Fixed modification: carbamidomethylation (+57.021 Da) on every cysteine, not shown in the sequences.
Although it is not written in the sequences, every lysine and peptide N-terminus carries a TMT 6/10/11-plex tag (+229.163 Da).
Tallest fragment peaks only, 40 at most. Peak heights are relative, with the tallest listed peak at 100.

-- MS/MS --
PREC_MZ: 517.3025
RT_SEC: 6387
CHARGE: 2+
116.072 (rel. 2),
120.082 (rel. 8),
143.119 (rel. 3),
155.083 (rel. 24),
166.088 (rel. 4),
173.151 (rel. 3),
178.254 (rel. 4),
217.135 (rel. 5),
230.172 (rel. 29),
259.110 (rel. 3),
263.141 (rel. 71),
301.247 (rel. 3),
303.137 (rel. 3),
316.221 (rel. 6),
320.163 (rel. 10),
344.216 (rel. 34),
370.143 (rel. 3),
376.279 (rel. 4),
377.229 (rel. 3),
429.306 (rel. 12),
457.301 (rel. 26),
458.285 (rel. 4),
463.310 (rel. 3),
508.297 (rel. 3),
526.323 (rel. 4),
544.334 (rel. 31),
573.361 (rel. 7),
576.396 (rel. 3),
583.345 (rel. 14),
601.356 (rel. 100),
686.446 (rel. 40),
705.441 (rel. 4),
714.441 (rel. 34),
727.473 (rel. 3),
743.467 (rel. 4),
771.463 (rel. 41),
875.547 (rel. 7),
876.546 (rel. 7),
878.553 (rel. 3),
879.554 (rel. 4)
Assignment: NLSGLGPF, probability 99%
Elemental formula: C45[13C]4H77N10[15N]O13
Theoretical neutral mass: 1032.5807 Da
Matched intensity: 87%
Bonds covered: 7 of 7
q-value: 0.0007
Observed mass: 1032.590 Da
Peaks accounted for:
120.082 imm F
155.083 internal GP
166.088 y1
230.172 tag ion
263.141 y2
316.221 a1
320.163 y3
344.216 b1
429.306 a2
457.301 b2
508.297 parent-H2O++
526.323 b3-H2O
544.334 b3
573.361 a4
583.345 b4-H2O
601.356 b4
686.446 a5
714.441 b5
743.467 a6
771.463 b6

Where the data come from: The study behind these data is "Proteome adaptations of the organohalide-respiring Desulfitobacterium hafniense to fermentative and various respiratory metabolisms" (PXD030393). The sample is from Desulfitobacterium hafniense DCB-2. Sample details: strain: DCB-2; material: cells; extract: OFF-Gel peptide fraction; fraction: 06. Proteins were subjected to digestion with trypsin. Spectra were recorded on Orbitrap Fusion Lumos using HCD fragmentation.